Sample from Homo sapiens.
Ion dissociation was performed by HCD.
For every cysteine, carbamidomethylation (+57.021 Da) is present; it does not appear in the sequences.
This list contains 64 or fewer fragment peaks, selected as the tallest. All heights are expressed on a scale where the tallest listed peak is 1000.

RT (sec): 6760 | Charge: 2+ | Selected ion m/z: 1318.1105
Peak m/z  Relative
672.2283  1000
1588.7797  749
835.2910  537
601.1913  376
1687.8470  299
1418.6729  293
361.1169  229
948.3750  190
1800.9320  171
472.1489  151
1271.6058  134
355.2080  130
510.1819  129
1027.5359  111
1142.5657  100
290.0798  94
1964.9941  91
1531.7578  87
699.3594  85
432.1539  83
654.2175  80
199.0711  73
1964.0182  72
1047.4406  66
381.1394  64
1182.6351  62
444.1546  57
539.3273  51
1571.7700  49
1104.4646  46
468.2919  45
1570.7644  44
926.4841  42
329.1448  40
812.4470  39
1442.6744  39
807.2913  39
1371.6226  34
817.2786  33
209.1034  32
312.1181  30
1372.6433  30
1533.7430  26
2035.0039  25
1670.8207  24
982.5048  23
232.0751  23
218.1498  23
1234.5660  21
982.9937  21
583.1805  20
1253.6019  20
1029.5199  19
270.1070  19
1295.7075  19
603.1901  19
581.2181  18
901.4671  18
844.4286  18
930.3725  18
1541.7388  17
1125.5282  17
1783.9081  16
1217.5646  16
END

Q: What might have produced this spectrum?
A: [Gln->pyro-Glu]-QEACEAYLVGLFEDTNLCAIHAK (99%)

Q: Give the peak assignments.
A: 672.2283 b6; 1588.7797 y14; 835.2910 b7; 601.1913 b5; 1687.8470 y15; 1418.6729 y12; 361.1169 internal EAC; 948.3750 b8; 1800.9320 y16; 472.1489 b4; 1271.6058 y11; 355.2080 y3; 1027.5359 y9; 1142.5657 y10; 290.0798 internal CE; 1531.7578 y13; 699.3594 y6; 432.1539 internal ACEA; 654.2175 b6-H2O; 1047.4406 b9; 444.1546 a4; 539.3273 y5; 1571.7700 y14-H2O 13C; 1104.4646 b10; 468.2919 y4; 1570.7644 y14-H2O; 926.4841 y8; 812.4470 y7; 807.2913 a7; 817.2786 b7-H2O; 209.1034 internal HA; 312.1181 b3; 1670.8207 y15-NH3; 982.5048 y17²⁺; 232.0751 internal AC; 218.1498 y2; 583.1805 b5-H2O; 1253.6019 y11-H2O; 844.4286 y15²⁺; 930.3725 b8-H2O; 1125.5282 y10-NH3; 1783.9081 y16-NH3

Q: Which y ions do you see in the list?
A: y2, y3, y4, y5, y6, y7, y8, y9, y10, y11, y12, y13, y14, y15, y16 and y17.

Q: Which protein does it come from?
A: Histone H3.1 (H3C1, P68431), residues 94 to 116.

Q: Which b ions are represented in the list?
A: b3, b4, b5, b6, b7, b8, b9 and b10.

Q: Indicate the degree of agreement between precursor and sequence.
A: The m/z should be 1318.1120 in theory, so the error is -1.1 ppm.